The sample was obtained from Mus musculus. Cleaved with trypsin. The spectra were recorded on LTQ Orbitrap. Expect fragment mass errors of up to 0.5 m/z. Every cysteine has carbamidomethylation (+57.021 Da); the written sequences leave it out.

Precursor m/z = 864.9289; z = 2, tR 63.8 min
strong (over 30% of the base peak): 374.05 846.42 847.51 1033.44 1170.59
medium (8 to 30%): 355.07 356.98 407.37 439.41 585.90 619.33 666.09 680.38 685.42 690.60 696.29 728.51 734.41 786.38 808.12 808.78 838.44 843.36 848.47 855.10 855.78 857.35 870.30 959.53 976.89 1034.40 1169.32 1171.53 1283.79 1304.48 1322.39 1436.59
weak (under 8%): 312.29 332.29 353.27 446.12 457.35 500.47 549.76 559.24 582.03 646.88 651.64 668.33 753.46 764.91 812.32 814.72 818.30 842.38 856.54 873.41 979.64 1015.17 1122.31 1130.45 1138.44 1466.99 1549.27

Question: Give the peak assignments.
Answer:
407.37 → y3
446.12 → b4
559.24 → b5
585.90 → y9^2
685.42 → y5
696.29 → b6
728.51 → y12^2
753.46 → b7
848.47 → y6
855.78 → parent-H2O^2
959.53 → y7-NH3
1033.44 → y8
1034.40 → y8 iso1
1170.59 → y9
1171.53 → y9 iso1
1283.79 → y10
1304.48 → b11-H2O

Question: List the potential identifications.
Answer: ICGDIHGQYYDLLR[Label:13C(6)] [confident]

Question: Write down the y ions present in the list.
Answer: y3, y5, y6, y8, y9, y10 and y12.

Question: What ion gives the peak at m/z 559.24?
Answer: The annotation at m/z 559.24 is b5, which stands for the first 5 residues (ICGDI), charge 1+.

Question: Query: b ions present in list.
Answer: b4, b5, b6 and b7.

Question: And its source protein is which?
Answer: Serine/threonine-protein phosphatase PP1-alpha catalytic subunit (Ppp1ca, P62137), residues 61 to 74; it is shared, with other genes numbering 1.